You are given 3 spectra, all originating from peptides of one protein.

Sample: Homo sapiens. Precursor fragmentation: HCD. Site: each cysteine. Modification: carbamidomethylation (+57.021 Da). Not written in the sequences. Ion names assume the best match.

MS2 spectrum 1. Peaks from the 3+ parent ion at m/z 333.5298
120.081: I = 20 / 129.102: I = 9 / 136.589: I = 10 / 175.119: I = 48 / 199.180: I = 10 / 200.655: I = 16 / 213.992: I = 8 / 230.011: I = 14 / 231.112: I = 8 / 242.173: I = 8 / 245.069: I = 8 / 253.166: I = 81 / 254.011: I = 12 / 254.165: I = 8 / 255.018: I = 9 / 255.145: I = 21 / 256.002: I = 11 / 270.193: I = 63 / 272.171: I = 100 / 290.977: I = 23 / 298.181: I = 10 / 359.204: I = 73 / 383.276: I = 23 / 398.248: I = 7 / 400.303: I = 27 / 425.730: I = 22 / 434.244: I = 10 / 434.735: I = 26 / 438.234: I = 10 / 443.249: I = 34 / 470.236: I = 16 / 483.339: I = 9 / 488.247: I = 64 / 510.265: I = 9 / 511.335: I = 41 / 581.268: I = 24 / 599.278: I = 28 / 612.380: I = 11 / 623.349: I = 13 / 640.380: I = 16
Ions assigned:
m/z 136.589: y2++
m/z 175.119: y1+
m/z 253.166: b2-NH3+
m/z 255.145: y2-NH3+
m/z 270.193: b2+
m/z 272.171: y2+
m/z 359.204: y3+
m/z 383.276: b3+
m/z 398.248: internal RLQ
m/z 434.244: y7-H2O++
m/z 434.735: y7-NH3++
m/z 443.249: y7++
m/z 470.236: y4-H2O+
m/z 483.339: a4+
m/z 488.247: y4+
m/z 511.335: b4+
m/z 599.278: y5-NH3+
m/z 612.380: a5+
m/z 623.349: b5-NH3+
m/z 640.380: b5+
Call: LRLQESPR, probability 0.99

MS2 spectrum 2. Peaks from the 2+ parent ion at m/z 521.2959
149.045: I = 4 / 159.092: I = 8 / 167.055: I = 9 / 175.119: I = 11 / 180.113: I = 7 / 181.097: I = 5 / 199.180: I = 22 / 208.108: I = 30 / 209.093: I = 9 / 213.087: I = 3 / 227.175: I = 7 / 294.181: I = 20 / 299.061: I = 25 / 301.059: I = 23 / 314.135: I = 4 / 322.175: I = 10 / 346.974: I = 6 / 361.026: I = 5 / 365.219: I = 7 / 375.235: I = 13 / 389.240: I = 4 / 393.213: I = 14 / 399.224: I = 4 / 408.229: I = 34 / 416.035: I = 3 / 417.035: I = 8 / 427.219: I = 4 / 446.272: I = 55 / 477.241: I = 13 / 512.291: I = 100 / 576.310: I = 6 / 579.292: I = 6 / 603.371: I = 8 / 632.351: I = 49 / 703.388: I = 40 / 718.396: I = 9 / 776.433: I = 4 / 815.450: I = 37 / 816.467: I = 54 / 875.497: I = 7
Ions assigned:
m/z 159.092: immonium W
m/z 175.119: y1+
m/z 208.108: b2-H2O+
m/z 209.093: b2-NH3+
m/z 322.175: b3-NH3+
m/z 375.235: y3+
m/z 393.213: b4-NH3+
m/z 446.272: y4+
m/z 512.291: parent-H2O++
m/z 579.292: b5-NH3+
m/z 632.351: y5+
m/z 703.388: y6+
m/z 816.467: y7+
Call: QPIAWASLR, probability 0.99

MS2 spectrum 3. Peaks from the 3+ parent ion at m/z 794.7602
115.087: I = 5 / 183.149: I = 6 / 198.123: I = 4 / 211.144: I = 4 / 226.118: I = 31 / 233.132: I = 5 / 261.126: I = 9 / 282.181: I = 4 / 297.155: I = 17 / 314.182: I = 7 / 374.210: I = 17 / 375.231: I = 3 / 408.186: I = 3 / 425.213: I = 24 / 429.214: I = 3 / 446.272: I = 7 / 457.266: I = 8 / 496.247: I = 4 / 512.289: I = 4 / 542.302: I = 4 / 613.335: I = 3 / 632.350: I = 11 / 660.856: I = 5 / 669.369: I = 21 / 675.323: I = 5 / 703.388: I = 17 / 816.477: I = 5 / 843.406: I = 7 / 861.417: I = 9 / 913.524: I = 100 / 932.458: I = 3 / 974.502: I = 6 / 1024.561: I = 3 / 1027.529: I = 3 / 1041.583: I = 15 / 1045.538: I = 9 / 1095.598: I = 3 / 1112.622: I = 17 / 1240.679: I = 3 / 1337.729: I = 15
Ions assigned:
m/z 183.149: internal PI-CO
m/z 198.123: internal PQ-CO
m/z 211.144: internal PI
m/z 226.118: internal PQ
m/z 233.132: a2+
m/z 261.126: b2+
m/z 282.181: internal LAP
m/z 297.155: internal APQ
m/z 374.210: b3+
m/z 375.231: y3+
m/z 425.213: internal PQAQ
m/z 446.272: y4+
m/z 457.266: y8++
m/z 512.289: y9-H2O++
m/z 632.350: y5+
m/z 660.856: y12-NH3++
m/z 669.369: y12++
m/z 675.323: b5+
m/z 703.388: y6+
m/z 816.477: y7+
m/z 843.406: b7-H2O+
m/z 861.417: b7+
m/z 913.524: y8+
m/z 974.502: b8+
m/z 1024.561: y9-NH3+
m/z 1027.529: b9-H2O+
m/z 1041.583: y9+
m/z 1045.538: b9+
m/z 1095.598: y10-NH3+
m/z 1112.622: y10+
m/z 1240.679: y11+
m/z 1337.729: y12+
Call: M[Oxidation]LIWDSVLAPQAQPIAWASLR, probability 0.99

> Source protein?
Zinc finger protein SNAI1 (SNAI1, O95863).

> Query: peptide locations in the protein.
MLIWDSVLAPQAQPIAWASLR (58-78), QPIAWASLR (70-78), LRLQESPR (77-84).

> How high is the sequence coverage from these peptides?
They account for 27 of the protein's 264 residues (10%).